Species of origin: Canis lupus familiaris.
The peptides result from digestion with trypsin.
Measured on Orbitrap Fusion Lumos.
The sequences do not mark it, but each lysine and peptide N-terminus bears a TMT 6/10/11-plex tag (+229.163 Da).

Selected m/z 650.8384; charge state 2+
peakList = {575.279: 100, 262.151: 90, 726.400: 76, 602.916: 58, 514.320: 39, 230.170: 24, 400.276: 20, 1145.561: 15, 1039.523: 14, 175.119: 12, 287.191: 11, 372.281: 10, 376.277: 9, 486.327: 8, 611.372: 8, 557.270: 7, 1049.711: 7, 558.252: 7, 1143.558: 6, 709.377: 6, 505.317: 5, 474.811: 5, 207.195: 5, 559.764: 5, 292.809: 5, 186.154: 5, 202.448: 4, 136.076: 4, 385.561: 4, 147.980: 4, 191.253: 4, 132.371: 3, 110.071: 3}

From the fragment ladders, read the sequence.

The 2+ precursor ion, m/z 650.8384, has neutral mass 1299.662 Da.

Starting from water plus a proton (19.018), the y series reads from the C-terminus:
y1 175.119: +156.101 = R
y2 262.151: +87.032 = S
y? 575.279: +313.128 = a stretch that the mass alone does not identify
Subtract the last y ion from the whole peptide (MH+): 725.39 = a stretch that the mass alone does not identify

In the b series, reading runs from the N-terminus and begins at a proton (1.007):
b1 287.191: +286.184 = G with the terminal +229.16
b2 400.276: +113.085 = L/I
b3 514.320: +114.044 = N
b4 611.372: +97.052 = P
b5 726.400: +115.028 = D
b? 1039.523: +313.123 = a stretch that the mass alone does not identify
Interval from the last b ion to the full peptide (MH+ less H2O): 243.14 = a gap that may be R + S (this step gives no order)

Putting the steps together: GLNPD{313.123}SR. This is not a full sequence. Leu and Ile weigh the same, so both are written L.

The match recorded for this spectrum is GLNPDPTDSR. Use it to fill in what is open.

- PTD: calculated 313.127, observed 313.123
Total: 1299.662 Da calculated, 1299.662 Da from the precursor.

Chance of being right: 99%
Assignments:
175.119 y1+
230.170 cleaved tag
262.151 y2+
287.191 b1+
372.281 a2+
400.276 b2+
486.327 a3+
514.320 b3+
557.270 y5-H2O+
558.252 y5-NH3+
575.279 y5+
611.372 b4+
709.377 b5-NH3+
726.400 b5+
1039.523 b8+